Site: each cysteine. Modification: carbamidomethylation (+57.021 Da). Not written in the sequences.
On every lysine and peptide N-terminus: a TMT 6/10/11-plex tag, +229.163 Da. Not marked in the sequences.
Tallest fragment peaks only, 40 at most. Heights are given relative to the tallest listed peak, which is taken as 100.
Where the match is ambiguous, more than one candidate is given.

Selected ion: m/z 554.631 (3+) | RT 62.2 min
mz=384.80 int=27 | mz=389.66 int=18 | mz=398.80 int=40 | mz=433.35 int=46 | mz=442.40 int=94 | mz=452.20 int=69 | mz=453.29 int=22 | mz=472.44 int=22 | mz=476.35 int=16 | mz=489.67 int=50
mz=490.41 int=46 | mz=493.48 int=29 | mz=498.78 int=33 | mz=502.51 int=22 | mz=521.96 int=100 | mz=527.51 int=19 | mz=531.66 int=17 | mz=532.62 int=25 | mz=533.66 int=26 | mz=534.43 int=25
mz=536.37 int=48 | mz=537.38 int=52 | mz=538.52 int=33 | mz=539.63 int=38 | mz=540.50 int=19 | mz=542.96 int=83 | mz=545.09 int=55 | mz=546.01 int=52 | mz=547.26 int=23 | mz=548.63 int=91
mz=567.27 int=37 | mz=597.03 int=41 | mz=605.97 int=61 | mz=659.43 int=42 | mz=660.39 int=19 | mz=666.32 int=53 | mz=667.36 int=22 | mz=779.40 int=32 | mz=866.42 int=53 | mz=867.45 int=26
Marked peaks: 452.20 y3 | 567.27 y4 | 666.32 y5 | 779.40 y6 | 866.42 y7 | 502.51 y8^2 | 659.43 b5 | 398.80 b6^2 | 442.40 b7^2 | 498.78 b8^2 | 605.97 b10^2 | 493.48 y8-H2O^2 | 667.36 y5 M+1 | 867.45 y7 M+1
Suggested sequence: LAGSTHSLVDYNR
Reliability: very high, 99%
Calculated monoisotopic mass: 1660.8736 Da
Explained intensity: 38%
Bonds covered: 6 of 12
Precursor neutral mass: 1660.871 Da

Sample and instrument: The sample derives from Synechococcus elongatus PCC 7942 = FACHB-805. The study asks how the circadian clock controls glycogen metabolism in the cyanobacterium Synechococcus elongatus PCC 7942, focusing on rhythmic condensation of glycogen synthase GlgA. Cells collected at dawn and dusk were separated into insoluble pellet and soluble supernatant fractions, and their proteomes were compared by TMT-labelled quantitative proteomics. Conditions of this sample: strain: PCC 7942; time: dawn; extract: soluble supernatant fraction. Enzyme: trypsin. Acquired on Orbitrap Fusion Lumos with CID. Fragment m/z values are accurate only to about 0.5.